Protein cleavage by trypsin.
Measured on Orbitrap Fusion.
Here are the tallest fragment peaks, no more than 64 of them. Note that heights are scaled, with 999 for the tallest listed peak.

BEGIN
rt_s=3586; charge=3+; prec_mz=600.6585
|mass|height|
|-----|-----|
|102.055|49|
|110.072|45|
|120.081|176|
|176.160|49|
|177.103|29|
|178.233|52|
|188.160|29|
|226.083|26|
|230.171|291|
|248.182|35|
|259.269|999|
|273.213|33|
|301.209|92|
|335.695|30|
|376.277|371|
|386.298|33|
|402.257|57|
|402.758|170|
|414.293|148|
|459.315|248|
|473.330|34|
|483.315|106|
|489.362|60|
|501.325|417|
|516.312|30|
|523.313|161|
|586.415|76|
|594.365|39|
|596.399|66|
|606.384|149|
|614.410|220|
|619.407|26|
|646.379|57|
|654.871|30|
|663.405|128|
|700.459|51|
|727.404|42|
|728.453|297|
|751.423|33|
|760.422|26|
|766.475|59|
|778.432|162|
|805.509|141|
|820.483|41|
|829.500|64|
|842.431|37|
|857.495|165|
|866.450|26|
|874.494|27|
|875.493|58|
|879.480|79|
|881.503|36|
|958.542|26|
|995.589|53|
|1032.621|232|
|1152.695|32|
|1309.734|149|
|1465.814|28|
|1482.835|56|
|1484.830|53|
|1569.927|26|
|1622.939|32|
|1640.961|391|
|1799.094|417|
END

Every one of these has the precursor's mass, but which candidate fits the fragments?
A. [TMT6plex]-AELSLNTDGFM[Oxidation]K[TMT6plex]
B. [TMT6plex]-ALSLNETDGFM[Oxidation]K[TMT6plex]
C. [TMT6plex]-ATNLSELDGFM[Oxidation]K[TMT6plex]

B, that is, [TMT6plex]-ALSLNETDGFM[Oxidation]K[TMT6plex]. Matched b and y fragment ions: 8 for A, 12 for B and 8 for C.

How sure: very high, 99%
Identified fragments: {"376.277": "y1+", "523.313": "y2+", "335.695": "y3++", "727.404": "y4+", "842.431": "y5+", "301.209": "b1+", "414.293": "b2+", "501.325": "b3+", "614.410": "b4+", "728.453": "b5+", "857.495": "b6+", "958.542": "b7+", "459.315": "y2-CH4SO+", "606.384": "y3-CH4SO+", "663.405": "y4-CH4SO+", "778.432": "y5-CH4SO+", "879.480": "y6-CH4SO+", "483.315": "b3-H2O+", "596.399": "b4-H2O+", "273.213": "a1+", "386.298": "a2+", "473.330": "a3+", "586.415": "a4+", "700.459": "a5+", "829.500": "a6+", "102.055": "imm E", "120.081": "imm F", "230.171": "tag ion"}